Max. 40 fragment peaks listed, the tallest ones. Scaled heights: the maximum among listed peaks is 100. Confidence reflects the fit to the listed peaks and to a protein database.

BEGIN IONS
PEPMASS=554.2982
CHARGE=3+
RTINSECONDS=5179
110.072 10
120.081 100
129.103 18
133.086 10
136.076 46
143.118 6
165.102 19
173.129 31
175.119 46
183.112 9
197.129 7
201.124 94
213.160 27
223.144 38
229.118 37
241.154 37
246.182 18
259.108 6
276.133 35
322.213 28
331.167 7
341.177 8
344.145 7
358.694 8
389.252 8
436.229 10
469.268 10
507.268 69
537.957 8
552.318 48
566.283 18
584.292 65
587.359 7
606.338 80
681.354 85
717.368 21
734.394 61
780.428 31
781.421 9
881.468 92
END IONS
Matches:
1. [Delta:H(2)C(2)]-LTVEDPVTVEYITR [0.85]
Mods: an acetaldehyde adduct on the N-terminus; Precursor mass error: +0.5 ppm; Cleavages seen: 10 of 13; Observed mass: 1659.873 Da; Residues whose order the peaks leave open: L1-T2, V3-E4, I12-T13
Ions assigned:
m/z 175.119: y1
m/z 389.252: y3
m/z 552.318: y4
m/z 341.177: y5++
m/z 241.154: b2
m/z 469.268: b4
m/z 584.292: b5
m/z 681.354: b6
m/z 780.428: b7
m/z 881.468: b8
m/z 223.144: b2-H2O
m/z 322.213: b3-H2O
m/z 566.283: b5-H2O
m/z 213.160: a2
m/z 173.129: int. TV-CO
m/z 183.112: int. TV-H2O
m/z 197.129: int. PV
m/z 201.124: int. TV
m/z 229.118: int. VE
m/z 344.145: int. VED
m/z 136.076: imm Y

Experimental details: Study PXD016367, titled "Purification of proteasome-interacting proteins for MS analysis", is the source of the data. The biological source of the sample is Homo sapiens. Protease: trypsin. The measurements used Q Exactive as the mass spectrometer and HCD for fragmentation.